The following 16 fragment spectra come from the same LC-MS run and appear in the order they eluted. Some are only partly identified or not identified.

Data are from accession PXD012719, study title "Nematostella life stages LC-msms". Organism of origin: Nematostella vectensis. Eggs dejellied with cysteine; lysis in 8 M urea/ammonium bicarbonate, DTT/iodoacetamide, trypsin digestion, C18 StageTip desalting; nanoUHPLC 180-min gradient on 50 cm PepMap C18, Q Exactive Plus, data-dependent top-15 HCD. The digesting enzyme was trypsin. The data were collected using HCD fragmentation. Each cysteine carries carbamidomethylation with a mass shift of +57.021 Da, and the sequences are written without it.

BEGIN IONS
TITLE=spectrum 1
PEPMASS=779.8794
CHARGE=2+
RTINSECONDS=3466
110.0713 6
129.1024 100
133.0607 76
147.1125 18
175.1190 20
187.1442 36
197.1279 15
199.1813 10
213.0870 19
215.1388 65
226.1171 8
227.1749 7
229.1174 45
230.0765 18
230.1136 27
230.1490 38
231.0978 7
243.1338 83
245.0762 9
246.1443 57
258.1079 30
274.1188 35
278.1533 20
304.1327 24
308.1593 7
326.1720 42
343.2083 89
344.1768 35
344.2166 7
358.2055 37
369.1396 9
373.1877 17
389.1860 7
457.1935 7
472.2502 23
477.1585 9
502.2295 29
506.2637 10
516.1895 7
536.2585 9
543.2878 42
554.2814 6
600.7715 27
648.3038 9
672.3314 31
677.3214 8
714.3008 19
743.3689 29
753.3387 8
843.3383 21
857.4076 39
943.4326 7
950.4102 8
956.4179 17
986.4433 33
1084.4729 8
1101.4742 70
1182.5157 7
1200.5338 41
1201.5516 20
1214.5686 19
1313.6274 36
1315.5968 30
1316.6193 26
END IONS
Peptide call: LETLDENAEAEPAR at M+1 - secure, 99%
Explained intensity: 39%; Backbone bonds with an ion: 11 of 13; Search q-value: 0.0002
Peak identities:
  175.1190 y1+
  343.2083 y3+
  472.2502 y4+
  543.2878 y5+
  672.3314 y6+
  743.3689 y7+
  857.4076 y8+
  986.4433 y9+
  1101.4742 y10+
  1214.5686 y11+
  1315.5968 y12+
  243.1338 b2+
  344.1768 b3+
  326.1720 b3-H2O+
  554.2814 b5-H2O+
  215.1388 a2+

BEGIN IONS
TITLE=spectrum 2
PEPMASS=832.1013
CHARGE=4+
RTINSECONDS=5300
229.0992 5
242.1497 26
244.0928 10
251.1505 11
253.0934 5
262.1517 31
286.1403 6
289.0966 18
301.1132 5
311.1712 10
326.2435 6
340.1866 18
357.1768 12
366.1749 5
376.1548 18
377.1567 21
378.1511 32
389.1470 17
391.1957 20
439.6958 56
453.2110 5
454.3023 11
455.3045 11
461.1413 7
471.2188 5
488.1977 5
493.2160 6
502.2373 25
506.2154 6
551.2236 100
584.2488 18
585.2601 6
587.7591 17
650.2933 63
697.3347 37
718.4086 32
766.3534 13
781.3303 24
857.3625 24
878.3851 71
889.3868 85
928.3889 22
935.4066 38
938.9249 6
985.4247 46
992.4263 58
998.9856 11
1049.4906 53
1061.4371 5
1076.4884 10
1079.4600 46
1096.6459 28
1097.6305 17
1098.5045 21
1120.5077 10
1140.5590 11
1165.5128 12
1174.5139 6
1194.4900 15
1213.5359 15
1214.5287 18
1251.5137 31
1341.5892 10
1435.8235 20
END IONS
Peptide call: IHDSMLCAGLDQGGIDTCQGDSGGPMVCESR at M+2 - probable, 90%; alternatively IHDSMLCAGLDQGGIDTCQ[+0.9840]GDSGGPMVCESR at M+1 - outside chance, 5%
A deamidated peptide is hard to tell from a heavier isotope of the unmodified one.
Explained intensity: 65%; Backbone bonds with an ion: 22 of 30; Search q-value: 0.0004
Peak identities (best match):
  262.1517 y2+
  391.1957 y3+
  551.2236 y4+
  650.2933 y5+
  781.3303 y6+
  878.3851 y7+
  439.6958 y7++
  935.4066 y8+
  992.4263 y9+
  1079.4600 y10+
  1194.4900 y11+
  1251.5137 y12+
  251.1505 b2+
  366.1749 b3+
  453.2110 b4+
  584.2488 b5+
  697.3347 b6+
  857.3625 b7+
  928.3889 b8+
  985.4247 b9+
  493.2160 b9++
  1098.5045 b10+
  1213.5359 b11+
  1341.5892 b12+
  488.1977 y9-NH3++
  1061.4371 y10-H2O+
  229.0992 internal PM
  242.1497 internal AGL
  244.0928 internal DQ
  253.0934 internal HD
  286.1403 internal GLD
  289.0966 internal CQ
  301.1132 internal DQG
  357.1768 internal LDQ
  389.1470 internal VCE
  461.1413 internal CQGD
  1214.5287 b11+ iso1

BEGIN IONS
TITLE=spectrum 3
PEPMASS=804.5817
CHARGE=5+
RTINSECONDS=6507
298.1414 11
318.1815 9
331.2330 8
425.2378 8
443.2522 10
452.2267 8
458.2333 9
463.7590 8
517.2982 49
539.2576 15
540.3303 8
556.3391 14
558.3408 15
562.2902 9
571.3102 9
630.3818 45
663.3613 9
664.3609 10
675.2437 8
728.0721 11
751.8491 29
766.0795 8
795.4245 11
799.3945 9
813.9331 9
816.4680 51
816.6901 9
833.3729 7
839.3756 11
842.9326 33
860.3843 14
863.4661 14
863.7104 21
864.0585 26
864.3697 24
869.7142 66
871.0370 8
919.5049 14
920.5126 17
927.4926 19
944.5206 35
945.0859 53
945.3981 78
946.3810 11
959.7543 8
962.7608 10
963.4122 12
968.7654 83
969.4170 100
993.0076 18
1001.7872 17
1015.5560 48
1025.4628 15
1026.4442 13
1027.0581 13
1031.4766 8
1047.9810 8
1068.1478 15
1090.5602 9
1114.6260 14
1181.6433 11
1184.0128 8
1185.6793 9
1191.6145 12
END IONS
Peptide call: GGLSHSPQMEVSDREGENLAHAGSCPEAVAQWIGELAK at M+1 - probable, 85%
Explained intensity: 46%; Backbone bonds with an ion: 12 of 37; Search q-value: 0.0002
Peak identities:
  331.2330 y3+
  517.2982 y5+
  630.3818 y6+
  816.4680 y7+
  944.5206 y8+
  1015.5560 y9+
  1114.6260 y10+
  452.2267 b5+
  539.2576 b6+
  1047.9810 b20++
  869.7142 b25+++
  945.0859 b27+++
  968.7654 b28+++
  1001.7872 b29+++
  1025.4628 b30+++
  1068.1478 b31+++
  443.2522 y4-NH3+
  927.4926 y8-NH3+
  463.7590 y8-H2O++
  298.1414 internal PEA
  458.2333 internal VSDR

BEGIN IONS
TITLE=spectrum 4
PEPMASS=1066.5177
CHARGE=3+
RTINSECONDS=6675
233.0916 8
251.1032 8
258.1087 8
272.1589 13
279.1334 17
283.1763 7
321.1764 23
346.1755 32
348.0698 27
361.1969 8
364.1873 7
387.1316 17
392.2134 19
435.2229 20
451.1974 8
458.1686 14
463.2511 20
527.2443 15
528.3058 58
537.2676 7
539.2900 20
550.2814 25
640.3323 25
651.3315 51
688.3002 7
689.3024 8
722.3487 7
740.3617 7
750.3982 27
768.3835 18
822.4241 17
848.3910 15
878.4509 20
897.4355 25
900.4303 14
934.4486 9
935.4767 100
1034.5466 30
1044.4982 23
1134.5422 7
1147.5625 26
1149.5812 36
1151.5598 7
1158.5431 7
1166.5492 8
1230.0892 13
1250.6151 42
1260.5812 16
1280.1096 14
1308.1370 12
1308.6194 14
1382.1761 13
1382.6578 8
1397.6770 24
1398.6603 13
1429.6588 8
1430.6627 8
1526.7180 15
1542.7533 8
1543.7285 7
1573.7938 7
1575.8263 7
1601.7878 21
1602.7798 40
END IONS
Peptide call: YSLAFGTYPGKEDIQEFTDVGQVTSAASSK at M+1 - secure, 99%
Explained intensity: 57%; Backbone bonds with an ion: 21 of 29; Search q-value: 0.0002
Peak identities:
  321.1764 y3+
  392.2134 y4+
  463.2511 y5+
  550.2814 y6+
  651.3315 y7+
  750.3982 y8+
  878.4509 y9+
  935.4767 y10+
  1034.5466 y11+
  1149.5812 y12+
  1250.6151 y13+
  1397.6770 y14+
  1526.7180 y15+
  1147.5625 y22++
  1308.1370 y25++
  251.1032 b2+
  364.1873 b3+
  435.2229 b4+
  740.3617 b7+
  1429.6588 b13+
  1542.7533 b14+
  900.4303 b16++
  233.0916 b2-H2O+
  346.1755 b3-H2O+
  722.3487 b7-H2O+
  258.1087 internal QE
  272.1589 internal SLA
  283.1763 internal PGK
  527.2443 internal PGKED
  640.3323 internal PGKEDI
  1430.6627 b13+ iso1

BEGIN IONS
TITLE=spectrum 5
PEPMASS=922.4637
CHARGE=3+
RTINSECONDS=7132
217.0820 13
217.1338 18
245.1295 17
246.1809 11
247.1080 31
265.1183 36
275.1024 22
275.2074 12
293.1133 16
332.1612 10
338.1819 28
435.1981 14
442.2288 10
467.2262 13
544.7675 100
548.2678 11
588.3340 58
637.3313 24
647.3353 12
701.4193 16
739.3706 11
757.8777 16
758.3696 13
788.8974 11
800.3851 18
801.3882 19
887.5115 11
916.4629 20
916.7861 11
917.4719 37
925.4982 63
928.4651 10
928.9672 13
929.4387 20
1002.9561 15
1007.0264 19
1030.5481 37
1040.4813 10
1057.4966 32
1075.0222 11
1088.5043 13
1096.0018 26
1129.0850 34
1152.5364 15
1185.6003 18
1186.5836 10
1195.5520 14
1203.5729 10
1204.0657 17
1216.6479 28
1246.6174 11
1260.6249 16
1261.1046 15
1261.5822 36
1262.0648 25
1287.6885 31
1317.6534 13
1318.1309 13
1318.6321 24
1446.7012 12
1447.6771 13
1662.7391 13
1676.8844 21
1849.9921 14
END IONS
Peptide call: unknown

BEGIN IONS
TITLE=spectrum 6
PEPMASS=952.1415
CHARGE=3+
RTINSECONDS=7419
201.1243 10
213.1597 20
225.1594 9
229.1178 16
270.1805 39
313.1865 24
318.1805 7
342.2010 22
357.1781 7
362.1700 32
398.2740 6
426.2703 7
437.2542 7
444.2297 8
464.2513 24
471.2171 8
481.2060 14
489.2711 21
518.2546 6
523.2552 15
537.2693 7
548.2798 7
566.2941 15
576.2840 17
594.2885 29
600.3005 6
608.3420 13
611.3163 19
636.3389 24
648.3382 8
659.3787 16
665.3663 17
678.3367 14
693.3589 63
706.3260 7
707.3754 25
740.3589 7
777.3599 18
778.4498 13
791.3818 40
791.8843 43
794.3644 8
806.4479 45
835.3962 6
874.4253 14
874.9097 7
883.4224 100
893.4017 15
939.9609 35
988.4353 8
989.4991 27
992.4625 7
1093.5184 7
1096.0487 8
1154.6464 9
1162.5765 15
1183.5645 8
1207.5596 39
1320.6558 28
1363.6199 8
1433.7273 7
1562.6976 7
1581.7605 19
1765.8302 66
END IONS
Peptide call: AVVFDMGGVVIPSPEATFNKFEDQQK at M+1 - probable, 90%
Explained intensity: 42%; Backbone bonds with an ion: 11 of 25; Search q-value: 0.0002
Peak identities:
  518.2546 y4+
  794.3644 y6+
  1183.5645 y9+
  678.3367 y11++
  1581.7605 y13+
  791.3818 y13++
  1765.8302 y15+
  883.4224 y15++
  939.9609 y16++
  989.4991 y17++
  1096.0487 y20++
  270.1805 b3+
  777.3599 b8+
  874.4253 y15-H2O++
  874.9097 y15-NH3++
  313.1865 internal GGVV
  362.1700 internal VFD
  791.8843 y13++ iso1

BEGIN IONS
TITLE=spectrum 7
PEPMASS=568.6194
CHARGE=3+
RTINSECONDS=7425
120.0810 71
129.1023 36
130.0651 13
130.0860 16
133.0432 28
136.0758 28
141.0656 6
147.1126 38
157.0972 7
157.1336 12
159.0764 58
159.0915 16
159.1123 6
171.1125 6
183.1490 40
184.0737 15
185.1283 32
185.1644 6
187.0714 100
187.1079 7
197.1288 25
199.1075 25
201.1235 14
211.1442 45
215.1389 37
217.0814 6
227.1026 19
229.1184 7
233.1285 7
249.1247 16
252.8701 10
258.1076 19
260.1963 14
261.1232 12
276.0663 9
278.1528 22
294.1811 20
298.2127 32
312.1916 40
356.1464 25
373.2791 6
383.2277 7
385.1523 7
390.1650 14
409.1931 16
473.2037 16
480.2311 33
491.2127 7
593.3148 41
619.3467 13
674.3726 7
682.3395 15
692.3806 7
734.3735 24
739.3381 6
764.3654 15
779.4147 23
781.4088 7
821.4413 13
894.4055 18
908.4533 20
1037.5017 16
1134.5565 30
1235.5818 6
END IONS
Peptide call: DAAPLTPEESVLAMMK at M+1 - secure, 99%
Explained intensity: 44%; Backbone bonds with an ion: 12 of 15; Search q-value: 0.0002
Peak identities:
  147.1126 y1+
  278.1528 y2+
  409.1931 y3+
  480.2311 y4+
  593.3148 y5+
  692.3806 y6+
  779.4147 y7+
  908.4533 y8+
  1037.5017 y9+
  1134.5565 y10+
  187.0714 b2+
  258.1076 b3+
  129.1023 y1-H2O+
  130.0860 y1-NH3+
  261.1232 y2-NH3+
  159.0764 a2+
  294.1811 internal PLT-H2O
  312.1916 internal PLT
  356.1464 internal PEE
  383.2277 internal APLT

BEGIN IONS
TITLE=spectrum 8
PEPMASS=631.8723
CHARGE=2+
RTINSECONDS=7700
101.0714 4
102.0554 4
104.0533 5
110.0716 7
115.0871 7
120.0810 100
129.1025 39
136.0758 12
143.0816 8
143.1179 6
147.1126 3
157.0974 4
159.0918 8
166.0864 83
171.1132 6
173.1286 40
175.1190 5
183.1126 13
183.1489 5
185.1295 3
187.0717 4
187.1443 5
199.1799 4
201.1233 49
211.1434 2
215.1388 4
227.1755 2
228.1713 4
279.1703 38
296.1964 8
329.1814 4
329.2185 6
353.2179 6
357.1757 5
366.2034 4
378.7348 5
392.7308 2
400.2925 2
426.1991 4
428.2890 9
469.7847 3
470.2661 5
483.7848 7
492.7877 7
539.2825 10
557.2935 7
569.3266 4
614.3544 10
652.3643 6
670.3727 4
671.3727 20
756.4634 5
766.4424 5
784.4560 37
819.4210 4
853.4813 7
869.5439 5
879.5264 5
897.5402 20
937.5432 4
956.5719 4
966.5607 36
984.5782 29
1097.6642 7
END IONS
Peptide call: KVTVGEGLLSLF - secure, 99%
Explained intensity: 80%; Backbone bonds with an ion: 9 of 11; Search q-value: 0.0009
Peak identities:
  166.0864 y1+
  279.1703 y2+
  366.2034 y3+
  228.1713 b2+
  329.2185 b3+
  428.2890 b4+
  614.3544 b6+
  671.3727 b7+
  784.4560 b8+
  392.7308 b8++
  897.5402 b9+
  984.5782 b10+
  492.7877 b10++
  1097.6642 b11+
  211.1434 b2-NH3+
  766.4424 b8-H2O+
  879.5264 b9-H2O+
  966.5607 b10-H2O+
  483.7848 b10-H2O++
  400.2925 a4+
  756.4634 a8+
  869.5439 a9+
  956.5719 a10+
  129.1025 internal VG-CO
  143.1179 internal GL-CO
  157.0974 internal VG
  171.1132 internal GL
  173.1286 internal VT-CO
  183.1126 internal VT-H2O
  187.0717 internal GE
  199.1799 internal LL-CO
  201.1233 internal VT
  227.1755 internal LL
  357.1757 internal GEGL
  102.0554 imm(E)
  120.0810 imm(F)

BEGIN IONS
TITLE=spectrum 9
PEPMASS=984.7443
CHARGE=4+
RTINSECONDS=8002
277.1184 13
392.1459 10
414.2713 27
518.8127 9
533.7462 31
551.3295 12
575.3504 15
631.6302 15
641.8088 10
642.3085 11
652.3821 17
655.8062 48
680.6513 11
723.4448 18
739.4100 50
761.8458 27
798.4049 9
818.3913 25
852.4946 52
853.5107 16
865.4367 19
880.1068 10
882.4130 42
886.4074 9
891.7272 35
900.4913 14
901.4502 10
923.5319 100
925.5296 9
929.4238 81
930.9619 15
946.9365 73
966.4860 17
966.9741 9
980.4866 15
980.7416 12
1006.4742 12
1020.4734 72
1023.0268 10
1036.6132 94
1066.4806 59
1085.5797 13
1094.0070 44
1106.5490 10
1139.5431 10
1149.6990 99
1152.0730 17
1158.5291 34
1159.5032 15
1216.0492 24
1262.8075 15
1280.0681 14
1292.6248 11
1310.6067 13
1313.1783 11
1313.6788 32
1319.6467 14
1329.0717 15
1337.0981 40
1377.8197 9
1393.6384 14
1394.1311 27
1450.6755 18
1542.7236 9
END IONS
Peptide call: NRPSNCTVHPFPDLQEFFEDQNILLALSTHGPIK at M+1 - probable, 85%; alternatively NRPSNCTVHPFPDLQEFFEDQN[+0.9840]ILLALSTHGPIK - outside chance, 10%
A deamidated peptide is hard to tell from a heavier isotope of the unmodified one.
Explained intensity: 77%; Backbone bonds with an ion: 21 of 33; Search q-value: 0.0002
Peak identities (best match):
  414.2713 y4+
  551.3295 y5+
  652.3821 y6+
  739.4100 y7+
  852.4946 y8+
  923.5319 y9+
  1036.6132 y10+
  518.8127 y10++
  1149.6990 y11+
  575.3504 y11++
  1313.1783 y23++
  929.4238 b8+
  1066.4806 b9+
  533.7462 b9++
  1310.6067 b11+
  655.8062 b11++
  761.8458 b13++
  818.3913 b14++
  882.4130 b15++
  946.9365 b16++
  631.6302 b16+++
  1020.4734 b17++
  680.6513 b17+++
  1094.0070 b18++
  1158.5291 b19++
  1216.0492 b20++
  1280.0681 b21++
  1337.0981 b22++
  891.7272 b22+++
  1393.6384 b23++
  277.1184 internal EF
  392.1459 internal FED
  1313.6788 y23++ iso1
  1394.1311 b23++ iso1

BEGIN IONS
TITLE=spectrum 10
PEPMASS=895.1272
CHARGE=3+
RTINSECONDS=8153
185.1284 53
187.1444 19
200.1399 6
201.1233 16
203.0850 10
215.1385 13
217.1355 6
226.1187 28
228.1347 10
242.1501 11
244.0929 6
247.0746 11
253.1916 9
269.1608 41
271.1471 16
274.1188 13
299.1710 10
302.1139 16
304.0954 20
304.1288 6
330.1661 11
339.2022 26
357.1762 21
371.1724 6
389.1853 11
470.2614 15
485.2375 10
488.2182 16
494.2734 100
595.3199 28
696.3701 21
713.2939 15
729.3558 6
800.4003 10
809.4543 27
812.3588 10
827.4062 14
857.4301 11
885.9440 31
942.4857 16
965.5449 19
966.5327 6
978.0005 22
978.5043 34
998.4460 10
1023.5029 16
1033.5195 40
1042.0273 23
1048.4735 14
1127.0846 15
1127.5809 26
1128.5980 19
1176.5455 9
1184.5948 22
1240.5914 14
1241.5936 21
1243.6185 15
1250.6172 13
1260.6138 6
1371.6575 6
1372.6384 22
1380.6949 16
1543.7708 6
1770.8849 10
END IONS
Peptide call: ALMDGIQALGGLYHDYGVLTTPQLH - secure, 99%
Explained intensity: 71%; Backbone bonds with an ion: 19 of 24; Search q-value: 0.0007
Peak identities:
  269.1608 y2+
  494.2734 y4+
  595.3199 y5+
  696.3701 y6+
  809.4543 y7+
  965.5449 y9+
  1128.5980 y10+
  1243.6185 y11+
  1380.6949 y12+
  1543.7708 y13+
  857.4301 y15++
  1770.8849 y16+
  885.9440 y16++
  942.4857 y17++
  978.0005 y18++
  1042.0273 y19++
  1127.0846 y21++
  1184.5948 y22++
  185.1284 b2+
  488.2182 b5+
  729.3558 b7+
  800.4003 b8+
  1033.5195 y19-NH3++
  1241.5936 y23-NH3++
  187.1444 internal LT-CO
  215.1385 internal LT
  226.1187 internal PQ
  228.1347 internal LGG
  242.1501 internal IQ
  247.0746 internal MD
  299.1710 internal GIQ
  304.0954 internal MDG
  339.2022 internal PQL
  978.5043 y18++ iso1
  1127.5809 y21++ iso1

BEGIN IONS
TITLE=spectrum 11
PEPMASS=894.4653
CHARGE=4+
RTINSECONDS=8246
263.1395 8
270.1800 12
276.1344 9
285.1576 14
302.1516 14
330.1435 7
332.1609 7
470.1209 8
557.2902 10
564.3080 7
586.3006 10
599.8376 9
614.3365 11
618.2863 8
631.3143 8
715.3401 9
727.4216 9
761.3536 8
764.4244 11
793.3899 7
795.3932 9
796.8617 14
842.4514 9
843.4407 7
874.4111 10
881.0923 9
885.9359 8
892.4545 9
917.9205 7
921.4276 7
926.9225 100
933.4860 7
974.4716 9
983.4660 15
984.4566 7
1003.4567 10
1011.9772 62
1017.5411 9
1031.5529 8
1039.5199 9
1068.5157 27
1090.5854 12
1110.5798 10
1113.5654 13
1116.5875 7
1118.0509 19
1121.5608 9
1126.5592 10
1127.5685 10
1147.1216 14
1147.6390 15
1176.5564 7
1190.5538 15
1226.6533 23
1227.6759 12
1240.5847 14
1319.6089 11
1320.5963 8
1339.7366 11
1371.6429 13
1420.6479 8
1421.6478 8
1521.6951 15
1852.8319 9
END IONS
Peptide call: ITKVEGVDVGDLIVLGLPYATTESEMKEYFTR at M+1 - secure, 99%
Explained intensity: 59%; Backbone bonds with an ion: 18 of 31; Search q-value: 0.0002
Peak identities:
  586.3006 y4+
  715.3401 y5+
  843.4407 y6+
  974.4716 y7+
  1190.5538 y9+
  1319.6089 y10+
  1420.6479 y11+
  1521.6951 y12+
  761.3536 y12++
  796.8617 y13++
  1852.8319 y15+
  926.9225 y15++
  618.2863 y15+++
  983.4660 y16++
  1011.9772 y17++
  1068.5157 y18++
  1118.0509 y19++
  727.4216 b7+
  842.4514 b8+
  1113.5654 b11+
  557.2902 b11++
  1226.6533 b12+
  1339.7366 b13+
  917.9205 y15-H2O++
  1003.4567 y17-NH3++
  1227.6759 b24-NH3++
  270.1800 internal VLG
  332.1609 internal PYA
  1421.6478 y11+ iso1

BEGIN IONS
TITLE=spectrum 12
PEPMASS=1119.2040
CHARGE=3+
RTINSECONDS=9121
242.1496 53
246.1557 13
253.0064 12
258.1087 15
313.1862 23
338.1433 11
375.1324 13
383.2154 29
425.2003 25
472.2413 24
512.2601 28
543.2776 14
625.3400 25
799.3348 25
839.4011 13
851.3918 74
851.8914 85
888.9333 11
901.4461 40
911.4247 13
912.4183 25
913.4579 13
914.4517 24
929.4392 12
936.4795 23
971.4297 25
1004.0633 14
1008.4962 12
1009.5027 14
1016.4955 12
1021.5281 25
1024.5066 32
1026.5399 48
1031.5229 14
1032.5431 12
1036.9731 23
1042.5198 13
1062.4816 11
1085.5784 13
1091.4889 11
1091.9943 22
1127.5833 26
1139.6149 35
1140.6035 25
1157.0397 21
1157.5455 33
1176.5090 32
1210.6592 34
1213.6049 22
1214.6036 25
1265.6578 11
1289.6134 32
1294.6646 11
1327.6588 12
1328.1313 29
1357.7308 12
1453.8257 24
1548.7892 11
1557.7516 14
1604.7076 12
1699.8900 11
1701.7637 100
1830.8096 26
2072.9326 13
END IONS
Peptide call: QLAECVDLLLQLQEPADELCDEFLEHAR at M+1 - favoured, 70%; alternatively QLAECVDLLLQLQ[+0.9840]EPADELCDEFLEHAR - outside chance, 20%
A deamidated peptide is hard to tell from a heavier isotope of the unmodified one.
Peak identities (best match):
  246.1557 y2+
  383.2154 y3+
  512.2601 y4+
  625.3400 y5+
  901.4461 y7+
  1016.4955 y8+
  1176.5090 y9+
  1289.6134 y10+
  1604.7076 y13+
  1701.7637 y14+
  851.3918 y14++
  1830.8096 y15+
  1157.0397 y19++
  1213.6049 y20++
  1327.6588 y22++
  242.1496 b2+
  313.1862 b3+
  929.4392 b8+
  1042.5198 b9+
  971.4297 y16-NH3++
  1091.4889 y18-H2O++
  1091.9943 y18-NH3++
  425.2003 b4-NH3+
  799.3348 b7-NH3+
  911.4247 b8-H2O+
  912.4183 b8-NH3+
  1024.5066 b9-H2O+
  1265.6578 b11-H2O+
  258.1087 internal QE
  338.1433 internal EHA
  375.1324 internal CVD
  851.8914 y14++ iso1
  1157.5455 y19++ iso1

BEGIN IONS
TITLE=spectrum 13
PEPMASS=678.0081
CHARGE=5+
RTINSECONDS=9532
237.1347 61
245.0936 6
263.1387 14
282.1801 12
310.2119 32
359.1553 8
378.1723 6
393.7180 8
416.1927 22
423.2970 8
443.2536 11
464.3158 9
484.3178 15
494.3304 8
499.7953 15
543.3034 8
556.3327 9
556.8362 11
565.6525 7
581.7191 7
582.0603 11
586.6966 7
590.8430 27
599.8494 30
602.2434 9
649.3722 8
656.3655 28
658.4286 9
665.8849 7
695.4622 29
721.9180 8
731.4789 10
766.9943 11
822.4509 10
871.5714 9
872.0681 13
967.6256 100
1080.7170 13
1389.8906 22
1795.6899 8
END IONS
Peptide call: HVPTTLHVLLSMLNSPLAAPVLIPVILELRK at M+1 - probable, 85%
Explained intensity: 72%; Backbone bonds with an ion: 13 of 30; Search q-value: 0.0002
Peak identities:
  658.4286 y5+
  967.6256 y8+
  484.3178 y8++
  1080.7170 y9+
  695.4622 y12++
  871.5714 y16++
  237.1347 b2+
  649.3722 b6+
  393.7180 b7++
  443.2536 b8++
  499.7953 b9++
  556.3327 b10++
  599.8494 b11++
  721.9180 b13++
  822.4509 b15++
  590.8430 b11-H2O++
  656.3655 b12-H2O++
  282.1801 internal PLA
  310.2119 internal PVL
  423.2970 internal PVLI
  556.8362 b10++ iso1
  872.0681 y16++ iso1

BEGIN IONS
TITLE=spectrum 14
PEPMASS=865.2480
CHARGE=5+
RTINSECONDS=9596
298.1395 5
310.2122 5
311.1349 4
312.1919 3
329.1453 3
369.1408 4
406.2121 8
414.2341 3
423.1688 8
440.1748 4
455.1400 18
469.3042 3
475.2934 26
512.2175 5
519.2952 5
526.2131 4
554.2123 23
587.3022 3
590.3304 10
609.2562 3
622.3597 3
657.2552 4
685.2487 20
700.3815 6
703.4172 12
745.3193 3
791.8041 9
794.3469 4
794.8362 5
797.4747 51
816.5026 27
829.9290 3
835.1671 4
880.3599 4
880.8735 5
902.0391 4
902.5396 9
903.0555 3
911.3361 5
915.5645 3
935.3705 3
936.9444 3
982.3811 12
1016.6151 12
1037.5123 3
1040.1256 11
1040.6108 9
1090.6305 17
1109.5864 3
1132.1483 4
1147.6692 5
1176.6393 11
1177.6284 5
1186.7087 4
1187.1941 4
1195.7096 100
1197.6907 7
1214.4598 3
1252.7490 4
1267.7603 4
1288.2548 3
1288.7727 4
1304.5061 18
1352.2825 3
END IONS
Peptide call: MCYVMPEAMTFEEGAAIPITYLTAHLILFHLGNLGLRK at M+1 - probable, 90%
Explained intensity: 54%; Backbone bonds with an ion: 12 of 37; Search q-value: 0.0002
Peak identities:
  1267.7603 y11+
  902.0391 y16++
  1040.1256 y18++
  1090.6305 y19++
  1195.7096 y21++
  797.4747 y21+++
  835.1671 y22+++
  455.1400 b3+
  554.2123 b4+
  685.2487 b5+
  911.3361 b7+
  982.3811 b8+
  1214.4598 b10+
  1186.7087 y21-H2O++
  1187.1941 y21-NH3++
  526.2131 a4+
  657.2552 a5+
  298.1395 internal PEA
  312.1919 internal PIT
  329.1453 internal EGAA
  423.1688 internal CYV
  902.5396 y16++ iso1

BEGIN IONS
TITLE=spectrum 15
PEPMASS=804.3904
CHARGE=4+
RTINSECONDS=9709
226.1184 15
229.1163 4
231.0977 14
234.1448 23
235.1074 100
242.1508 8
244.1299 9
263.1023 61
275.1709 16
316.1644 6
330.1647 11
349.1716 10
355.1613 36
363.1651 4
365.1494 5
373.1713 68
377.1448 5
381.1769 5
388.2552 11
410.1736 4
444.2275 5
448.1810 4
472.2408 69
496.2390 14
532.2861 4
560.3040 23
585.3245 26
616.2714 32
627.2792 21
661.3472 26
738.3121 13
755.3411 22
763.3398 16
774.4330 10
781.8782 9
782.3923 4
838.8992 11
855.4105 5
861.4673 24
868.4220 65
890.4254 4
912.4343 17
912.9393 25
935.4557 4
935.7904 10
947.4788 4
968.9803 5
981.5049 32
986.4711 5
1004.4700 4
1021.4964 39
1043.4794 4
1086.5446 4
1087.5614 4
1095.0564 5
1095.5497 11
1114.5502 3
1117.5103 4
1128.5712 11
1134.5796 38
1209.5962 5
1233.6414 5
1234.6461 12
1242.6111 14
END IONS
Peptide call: DFFPAFQGDPHKLEDVQNFILQMFDSK at M+1 - probable, 90%
Explained intensity: 44%; Backbone bonds with an ion: 12 of 26; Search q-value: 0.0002
Peak identities:
  234.1448 y2+
  349.1716 y3+
  496.2390 y4+
  627.2792 y5+
  755.3411 y6+
  868.4220 y7+
  981.5049 y8+
  1128.5712 y9+
  1242.6111 y10+
  1095.0564 y18++
  935.4557 y24+++
  263.1023 b2+
  410.1736 b3+
  986.4711 b17++
  1043.4794 b18++
  738.3121 y6-NH3+
  1086.5446 y18-NH3++
  235.1074 a2+
  316.1644 internal FPA
  448.1810 internal FQGD
  616.2714 internal PAFQGD
  935.7904 y24+++ iso1
  1095.5497 y18++ iso1

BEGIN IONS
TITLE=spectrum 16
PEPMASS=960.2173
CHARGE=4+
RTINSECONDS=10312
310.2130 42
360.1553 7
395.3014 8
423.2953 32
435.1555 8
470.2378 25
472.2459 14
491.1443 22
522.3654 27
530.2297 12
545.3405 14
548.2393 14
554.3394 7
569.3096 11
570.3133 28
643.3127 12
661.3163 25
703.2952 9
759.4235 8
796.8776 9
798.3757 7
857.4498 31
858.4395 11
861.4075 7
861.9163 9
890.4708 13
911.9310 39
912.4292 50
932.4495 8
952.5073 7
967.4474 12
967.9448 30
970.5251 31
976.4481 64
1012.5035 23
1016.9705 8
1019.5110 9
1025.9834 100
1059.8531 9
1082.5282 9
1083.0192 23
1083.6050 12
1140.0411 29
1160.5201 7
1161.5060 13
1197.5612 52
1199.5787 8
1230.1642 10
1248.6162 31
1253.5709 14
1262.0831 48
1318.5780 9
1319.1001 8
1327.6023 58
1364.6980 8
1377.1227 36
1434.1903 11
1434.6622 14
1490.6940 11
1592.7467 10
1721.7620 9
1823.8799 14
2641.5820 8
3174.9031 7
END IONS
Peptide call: LDSTMLPVLLVMEDDIVETETQDTQEMVDRLEK at M+2 - secure, 99%
Explained intensity: 75%; Backbone bonds with an ion: 20 of 32; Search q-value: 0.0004
Peak identities:
  545.3405 y4+
  759.4235 y6+
  890.4708 y7+
  1019.5110 y8+
  1248.6162 y10+
  1592.7467 y13+
  796.8776 y13++
  861.4075 y14++
  911.9310 y15++
  976.4481 y16++
  1025.9834 y17++
  1082.5282 y18++
  1140.0411 y19++
  1197.5612 y20++
  1262.0831 y21++
  1327.6023 y22++
  1377.1227 y23++
  548.2393 b5+
  661.3163 b6+
  857.4498 b8+
  970.5251 b9+
  1083.6050 b10+
  967.4474 y16-H2O++
  967.9448 y16-NH3++
  1016.9705 y17-H2O++
  1253.5709 y21-NH3++
  1318.5780 y22-H2O++
  1319.1001 y22-NH3++
  530.2297 b5-H2O+
  643.3127 b6-H2O+
  952.5073 b9-H2O+
  310.2130 internal LPV
  423.2953 internal LPVL
  435.1555 internal DSTM
  491.1443 internal MEDD
  522.3654 internal PVLLV
  861.9163 y14++ iso1
  912.4292 y15++ iso1